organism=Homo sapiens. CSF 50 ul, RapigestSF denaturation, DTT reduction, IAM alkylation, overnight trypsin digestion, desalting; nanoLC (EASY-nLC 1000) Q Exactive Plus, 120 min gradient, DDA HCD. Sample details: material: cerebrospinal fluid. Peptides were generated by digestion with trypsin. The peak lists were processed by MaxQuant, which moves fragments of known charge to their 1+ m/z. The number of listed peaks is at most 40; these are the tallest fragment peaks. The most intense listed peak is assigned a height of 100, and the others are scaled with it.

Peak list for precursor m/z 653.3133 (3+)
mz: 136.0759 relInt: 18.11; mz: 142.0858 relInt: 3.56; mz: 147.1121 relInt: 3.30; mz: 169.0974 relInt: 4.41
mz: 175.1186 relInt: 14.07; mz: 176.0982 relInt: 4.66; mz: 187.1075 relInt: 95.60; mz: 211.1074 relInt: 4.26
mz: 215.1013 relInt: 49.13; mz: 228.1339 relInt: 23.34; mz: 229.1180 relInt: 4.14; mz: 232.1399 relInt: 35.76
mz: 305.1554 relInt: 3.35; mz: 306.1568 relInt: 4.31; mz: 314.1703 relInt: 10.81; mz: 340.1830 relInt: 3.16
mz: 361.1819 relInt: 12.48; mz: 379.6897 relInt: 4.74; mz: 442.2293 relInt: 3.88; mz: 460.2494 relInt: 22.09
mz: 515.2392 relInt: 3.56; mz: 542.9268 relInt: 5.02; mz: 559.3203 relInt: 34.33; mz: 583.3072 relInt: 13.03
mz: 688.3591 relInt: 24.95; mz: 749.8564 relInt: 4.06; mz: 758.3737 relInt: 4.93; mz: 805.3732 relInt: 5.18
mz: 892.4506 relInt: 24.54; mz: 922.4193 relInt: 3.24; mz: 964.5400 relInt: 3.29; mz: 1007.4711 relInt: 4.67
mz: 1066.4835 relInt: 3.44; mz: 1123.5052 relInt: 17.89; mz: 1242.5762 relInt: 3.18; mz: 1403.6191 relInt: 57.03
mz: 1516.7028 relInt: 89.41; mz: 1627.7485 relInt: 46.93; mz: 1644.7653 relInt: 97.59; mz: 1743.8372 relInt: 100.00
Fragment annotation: 175.1186 (y1+ +R); 232.1399 (y2+ +G); 361.1819 (y3+ +E); 460.2494 (y4+ +V); 559.3203 (y5+ +V); 688.3591 (y6+ +E); 892.4506 (y8+ +GF); 1403.6191 (y12+); 1516.7028 (y13+ +I); 1644.7653 (y14+ +Q); 1743.8372 (y15+ +V); 215.1013 (b2+ +DV); 314.1703 (b3+ +V); 442.2293 (b4+ +Q); 1066.4835 (b9+); 1123.5052 (b10+ +G); 749.8564 (y13-H2O++); 1627.7485 (y14-NH3+); 187.1075 (a2+); 211.1074 (internal EV-H2O); 228.1339 (internal VQ); 229.1180 (internal EV)
First choice: DVVQITC(cam)LDGFEVVEGR and a sodium ion in place of a proton (+21.982 Da), position not fixed by the fragments
Conf.: strong
Observed mass: 1956.918 Da